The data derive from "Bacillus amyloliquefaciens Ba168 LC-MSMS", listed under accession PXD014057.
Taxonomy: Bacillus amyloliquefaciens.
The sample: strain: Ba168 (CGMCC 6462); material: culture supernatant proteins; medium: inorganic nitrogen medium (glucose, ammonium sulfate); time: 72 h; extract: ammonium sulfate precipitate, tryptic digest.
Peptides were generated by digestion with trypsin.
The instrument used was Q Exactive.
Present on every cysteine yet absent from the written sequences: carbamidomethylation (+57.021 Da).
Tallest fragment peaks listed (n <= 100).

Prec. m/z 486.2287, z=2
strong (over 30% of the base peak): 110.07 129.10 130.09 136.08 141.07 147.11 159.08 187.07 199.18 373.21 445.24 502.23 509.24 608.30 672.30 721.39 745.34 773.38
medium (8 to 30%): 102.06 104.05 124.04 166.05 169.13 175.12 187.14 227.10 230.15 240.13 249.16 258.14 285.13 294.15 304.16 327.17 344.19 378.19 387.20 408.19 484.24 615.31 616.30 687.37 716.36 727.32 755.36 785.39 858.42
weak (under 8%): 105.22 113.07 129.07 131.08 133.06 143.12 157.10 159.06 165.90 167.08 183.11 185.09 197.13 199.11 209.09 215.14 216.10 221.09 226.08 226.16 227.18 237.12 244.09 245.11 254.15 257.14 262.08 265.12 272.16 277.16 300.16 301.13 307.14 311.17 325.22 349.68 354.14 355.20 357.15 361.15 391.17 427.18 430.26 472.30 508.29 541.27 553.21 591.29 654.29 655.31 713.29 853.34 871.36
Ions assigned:
147.11 y1 +K
294.15 y2 +M(+15.99)
408.19 y3 +N
509.24 y4 +T
672.30 y5 +Y
785.39 y6 +L
187.07 b2 +GE
300.16 b3 +L
129.10 y1-H2O
130.09 y1-NH3
230.15 y2-CH4SO
344.19 y3-CH4SO
391.17 y3-NH3
445.24 y4-CH4SO
608.30 y5-CH4SO
654.29 y5-H2O
721.39 y6-CH4SO
159.08 a2
272.16 a3
102.06 Imm-E
104.05 Imm-M
136.08 Imm-Y
Candidates, best first:
  GELYTNM(+15.99)K (very high, 99%)
Modified residues: oxidation on M7 | Molecular formula: C41H66N10O15S | Theoretical neutral mass: 970.4430 Da | Cleavages seen: 6 of 7 | Protein: Foldase protein PrsA (prsA, A0AAP7NCD6) | Location: 39-46 | Taxon: Bacillus amyloliquefaciens | Neutral mass: 970.443 Da | Order taken from the database: G1-E2